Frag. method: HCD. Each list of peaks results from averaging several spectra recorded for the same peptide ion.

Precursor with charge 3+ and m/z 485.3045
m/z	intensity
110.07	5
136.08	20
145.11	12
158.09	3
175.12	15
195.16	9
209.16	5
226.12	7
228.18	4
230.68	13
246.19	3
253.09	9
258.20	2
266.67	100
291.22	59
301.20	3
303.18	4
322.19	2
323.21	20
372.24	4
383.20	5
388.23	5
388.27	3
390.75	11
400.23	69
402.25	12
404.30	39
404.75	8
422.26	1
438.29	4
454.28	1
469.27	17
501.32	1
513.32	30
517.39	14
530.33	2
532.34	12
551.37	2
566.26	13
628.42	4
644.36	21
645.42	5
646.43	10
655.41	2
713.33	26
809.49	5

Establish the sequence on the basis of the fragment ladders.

The precursor has m/z 485.3045 and charge 3+, which gives a neutral mass of 1452.892 Da.

y series, read from the C-terminus, starting from water plus a proton (19.018):
y1 291.22: +272.20 = K(+144.10)
y2 404.30: +113.08 = L/I
y3 517.39: +113.09 = L/I
y4 646.43: +129.04 = E
y5 809.49: +163.06 = Y
Gap from the last y ion to MH+: 644.41 = residues left unassigned

b series from the N-terminal end, starting value H+ (1.007):
b2 532.34: +531.33 = tentatively D + K(+144.10), after taking off the terminal +144.10, order unknown
b3 645.42: +113.08 = L/I

From these steps alone: [531.33 Da]LYELLK[iTRAQ4plex]. I and L are not distinguished.

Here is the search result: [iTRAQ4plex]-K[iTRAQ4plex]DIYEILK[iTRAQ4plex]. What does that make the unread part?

[iTRAQ4plex]-K[iTRAQ4plex]D weighs 531.326, for the gap of 531.33.
Peptide mass: 1452.892 Da (calculated).

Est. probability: 99%
Annotation:
- Imm-Y, 136.08
- intact tag, 145.11
- b1++, 209.16
- b2++, 266.67
- y1, 291.22
- b3++, 323.21
- y2, 404.30
- b4++, 404.75
- b5++, 469.27
- y3, 517.39
- b2, 532.34
- y4-H2O, 628.42
- b3, 645.42
- y4, 646.43
- y5, 809.49